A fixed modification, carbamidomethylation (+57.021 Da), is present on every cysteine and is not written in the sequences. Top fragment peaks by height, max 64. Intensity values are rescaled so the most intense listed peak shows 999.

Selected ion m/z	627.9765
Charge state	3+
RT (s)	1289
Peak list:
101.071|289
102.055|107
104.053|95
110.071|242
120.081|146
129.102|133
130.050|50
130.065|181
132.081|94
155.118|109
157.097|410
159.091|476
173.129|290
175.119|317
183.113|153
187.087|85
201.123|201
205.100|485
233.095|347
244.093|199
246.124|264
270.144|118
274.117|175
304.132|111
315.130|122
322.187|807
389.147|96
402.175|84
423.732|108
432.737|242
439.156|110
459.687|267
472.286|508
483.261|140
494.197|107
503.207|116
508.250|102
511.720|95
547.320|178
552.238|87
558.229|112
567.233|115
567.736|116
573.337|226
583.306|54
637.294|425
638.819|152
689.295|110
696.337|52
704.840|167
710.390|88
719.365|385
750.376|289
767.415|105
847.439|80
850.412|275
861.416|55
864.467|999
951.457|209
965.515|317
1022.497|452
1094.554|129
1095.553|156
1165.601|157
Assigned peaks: 101.071 -> imm. Q; 102.055 -> imm. E; 110.071 -> imm. H; 159.091 -> imm. W; 173.129 -> a2; 175.119 -> y1; 183.113 -> b2-H2O; 201.123 -> b2; 244.093 -> int(DQ); 246.124 -> int(SW-CO); 270.144 -> b3-H2O; 274.117 -> int(SW); 315.130 -> int(DQA); 389.147 -> int(SWD); 423.732 -> y8-H2O++; 432.737 -> y8++; 472.286 -> y4; 483.261 -> y9++; 573.337 -> y5; 583.306 -> y11++; 638.819 -> y12-NH3++; 696.337 -> y13-NH3++; 704.840 -> y13++; 710.390 -> y6; 767.415 -> y7; 847.439 -> y8-NH3; 864.467 -> y8; 965.515 -> y9; 1094.554 -> y10; 1095.553 -> y10 M+1; 1165.601 -> y11
Peptide call: LSSWDQAETPGHTPSLR - firm, 99%
Modifications: none | Theoretical neutral mass: 1880.9017 Da | Error: +3.2 ppm | Intensity explained: 50% | Bonds covered: 11 of 16 | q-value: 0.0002 | Neutral mass: 1880.908 Da | Order not fixed by the main ion series: L1-S2, S3-W4, D5-Q6, P14-L16

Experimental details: The sample is from Homo sapiens. The study asks how the Salmonella Typhimurium effector SopB reorganizes host vimentin around Salmonella-containing vacuoles. Vimentin was immunoprecipitated from mock-treated and Salmonella-infected human epithelial cells, and the co-precipitated host and bacterial proteins were identified by LC-MS/MS. Sample conditions: material: cell lysate; extract: anti-vimentin immunoprecipitation. Cleaved with trypsin. The fragmentation method was HCD, and the measurements were made on Q Exactive HF.